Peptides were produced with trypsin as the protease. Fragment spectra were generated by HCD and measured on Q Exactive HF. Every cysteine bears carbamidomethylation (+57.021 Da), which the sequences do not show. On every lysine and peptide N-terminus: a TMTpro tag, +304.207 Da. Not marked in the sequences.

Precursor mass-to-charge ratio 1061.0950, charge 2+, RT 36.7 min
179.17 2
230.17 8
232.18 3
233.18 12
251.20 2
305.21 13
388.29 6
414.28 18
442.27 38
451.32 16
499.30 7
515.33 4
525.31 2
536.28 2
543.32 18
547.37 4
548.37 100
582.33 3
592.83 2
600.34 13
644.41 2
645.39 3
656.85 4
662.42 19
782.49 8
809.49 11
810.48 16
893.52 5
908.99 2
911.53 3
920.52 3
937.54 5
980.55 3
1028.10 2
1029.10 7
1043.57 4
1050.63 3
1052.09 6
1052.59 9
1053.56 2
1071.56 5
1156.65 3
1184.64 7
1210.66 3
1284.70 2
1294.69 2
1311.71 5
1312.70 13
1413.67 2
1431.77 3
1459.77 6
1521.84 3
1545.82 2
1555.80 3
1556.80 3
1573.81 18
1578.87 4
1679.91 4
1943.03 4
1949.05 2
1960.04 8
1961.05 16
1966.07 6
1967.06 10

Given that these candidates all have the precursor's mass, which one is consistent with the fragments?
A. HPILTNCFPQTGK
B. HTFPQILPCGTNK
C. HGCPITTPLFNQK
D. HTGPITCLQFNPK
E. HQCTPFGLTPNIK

Selected: D, HTGPITCLQFNPK.

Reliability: near certain
Identified fragments: {"451.32": "y1", "548.37": "y2", "662.42": "y3", "809.49": "y4", "937.54": "y5", "1050.63": "y6", "1210.66": "y7", "1311.71": "y8", "1521.84": "y10", "1578.87": "y11", "1679.91": "y12", "442.27": "b1", "543.32": "b2", "600.34": "b3", "810.48": "b5", "911.53": "b6", "1071.56": "b7", "536.28": "b7^2", "1184.64": "b8", "592.83": "b8^2", "1312.70": "b9", "656.85": "b9^2", "1459.77": "b10", "1573.81": "b11", "644.41": "y3-H2O", "645.39": "y3-NH3", "920.52": "y5-NH3", "525.31": "b2-H2O", "582.33": "b3-H2O", "893.52": "b6-H2O", "1294.69": "b9-H2O", "1555.80": "b11-H2O", "1556.80": "b11-NH3", "414.28": "a1", "515.33": "a2", "782.49": "a5", "1043.57": "a7", "1156.65": "a8", "1284.70": "a9", "1431.77": "a10", "1545.82": "a11", "1052.09": "p-H2O^2", "1052.59": "p-NH3^2", "305.21": "intact tag"}